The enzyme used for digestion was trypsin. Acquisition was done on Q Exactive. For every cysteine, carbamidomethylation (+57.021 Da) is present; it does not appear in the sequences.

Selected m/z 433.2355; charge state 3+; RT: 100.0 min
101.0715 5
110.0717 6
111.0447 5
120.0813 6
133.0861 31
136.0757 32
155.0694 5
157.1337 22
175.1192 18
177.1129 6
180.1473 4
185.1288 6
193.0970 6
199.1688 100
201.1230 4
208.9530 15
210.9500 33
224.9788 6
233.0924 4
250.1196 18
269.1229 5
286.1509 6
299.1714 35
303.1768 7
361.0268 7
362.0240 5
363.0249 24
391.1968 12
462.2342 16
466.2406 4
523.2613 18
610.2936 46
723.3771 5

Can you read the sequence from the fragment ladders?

Precursor (3+) at m/z 433.2355: neutral mass 1296.685 Da.

y ladder, starting at 19.018 for water plus a proton, read from the C-terminus:
y1 175.1192: +156.1014 = R
y2 303.1768: +128.0576 = Q
y3 466.2406: +163.0638 = Y
y4 523.2613: +57.0207 = G
y5 610.2936: +87.0323 = S
y6 723.3771: +113.0835 = L/I
End of the y ladder to MH+: 574.31 = residues left unassigned

Series: b; read from: N-terminus; start: a proton (1.007):
b2 185.1288: +184.1215 = a gap that fits A + L/I (order open)
b3 299.1714: +114.0426 = N
b4 462.2342: +163.0628 = Y

Across the two ladders, b 462.2342 to the complement of y 723.3771: 113.09 = L/I

That gives <gap 184.1215>NYLLSGYQR; these steps do not settle the rest. Mass does not tell L from I, so L stands for either.

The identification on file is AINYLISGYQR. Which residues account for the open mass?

- AI: calculated 184.121, observed 184.1215
The whole peptide comes to 1296.683 Da, against 1296.685 measured.

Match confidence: 99%
Peak annotations:
101.0715,immonium Q
136.0757,immonium Y
157.1337,a2
175.1192,y1
185.1288,b2
201.1230,internal IS
286.1509,y2-NH3
299.1714,b3
303.1768,y2
391.1968,internal INY
462.2342,b4
466.2406,y3
523.2613,y4
610.2936,y5
723.3771,y6